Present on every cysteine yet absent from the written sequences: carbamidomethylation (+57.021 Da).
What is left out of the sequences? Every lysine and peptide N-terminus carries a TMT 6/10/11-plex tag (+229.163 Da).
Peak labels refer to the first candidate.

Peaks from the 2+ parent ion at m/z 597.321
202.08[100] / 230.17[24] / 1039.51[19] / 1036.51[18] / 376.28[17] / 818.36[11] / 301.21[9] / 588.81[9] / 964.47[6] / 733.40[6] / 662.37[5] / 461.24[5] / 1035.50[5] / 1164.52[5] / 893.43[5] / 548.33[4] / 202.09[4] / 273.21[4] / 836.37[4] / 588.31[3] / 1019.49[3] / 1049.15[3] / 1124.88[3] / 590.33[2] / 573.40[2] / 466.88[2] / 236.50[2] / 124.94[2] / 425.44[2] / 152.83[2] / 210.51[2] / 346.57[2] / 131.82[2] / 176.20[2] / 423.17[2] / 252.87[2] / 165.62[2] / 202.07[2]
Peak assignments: tag ion at 230.17, y1 at 376.28, b6 at 818.36, b1 at 301.21, prec-17^2 at 588.81, y5 at 733.40, y4 at 662.37, b2 at 461.24, y6 at 893.43, y3 at 548.33, a1 at 273.21, prec-18^2 at 588.31
Putative peptide: ACANGDK 0.99
Theoretical neutral mass: 1192.6276 Da | Intensity explained: 33% | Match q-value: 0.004 | Observed mass: 1192.627 Da | Cleavage: one end was not made by the enzyme | Residues the ladder does not order: G5-D6

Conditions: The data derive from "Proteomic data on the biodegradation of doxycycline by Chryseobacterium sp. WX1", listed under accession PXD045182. The specimen is from Chryseobacterium sp. P567. Sample conditions: strain: WX1; material: cells; time: 24 h; medium: doxycycline degradation medium. Proteins were subjected to digestion with trypsin. The instrument was Orbitrap Exploris 480, and the fragmentation method was HCD.